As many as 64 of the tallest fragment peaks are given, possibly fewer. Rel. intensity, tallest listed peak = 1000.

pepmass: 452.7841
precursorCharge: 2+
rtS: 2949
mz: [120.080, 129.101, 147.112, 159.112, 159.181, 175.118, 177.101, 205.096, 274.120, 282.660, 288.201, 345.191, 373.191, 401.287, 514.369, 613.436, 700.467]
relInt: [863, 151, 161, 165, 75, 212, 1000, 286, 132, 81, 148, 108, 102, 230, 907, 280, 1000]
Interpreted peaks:
* 175.12 = y1 +R
* 288.20 = y2 +I
* 401.29 = y3 +L
* 514.37 = y4 +I
* 613.44 = y5 +V
* 700.47 = y6 +S
* 205.10 = b2 +GF
* 274.12 = b3-18
* 177.10 = a2
* 120.08 = Imm-F
Leading candidate: GFSVILIR - 0.99
Mods: none | Formula: C43H73N11O10 | Theoretical neutral mass: 903.5542 Da | Mass error: -0.6 ppm | Share of listed intensity explained: 86% | Neutral mass: 903.554 Da | Order not shown by the fragments: G1-F2

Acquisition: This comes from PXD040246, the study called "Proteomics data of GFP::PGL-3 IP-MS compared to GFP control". In terms of species, the sample is from Caenorhabditis elegans. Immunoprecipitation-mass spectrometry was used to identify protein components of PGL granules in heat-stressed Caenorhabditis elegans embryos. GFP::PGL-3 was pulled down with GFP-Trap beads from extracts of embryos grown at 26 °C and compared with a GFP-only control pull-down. Proteolytic enzyme: trypsin. Spectra were acquired by HCD fragmentation; the instrument was Orbitrap Exploris 480.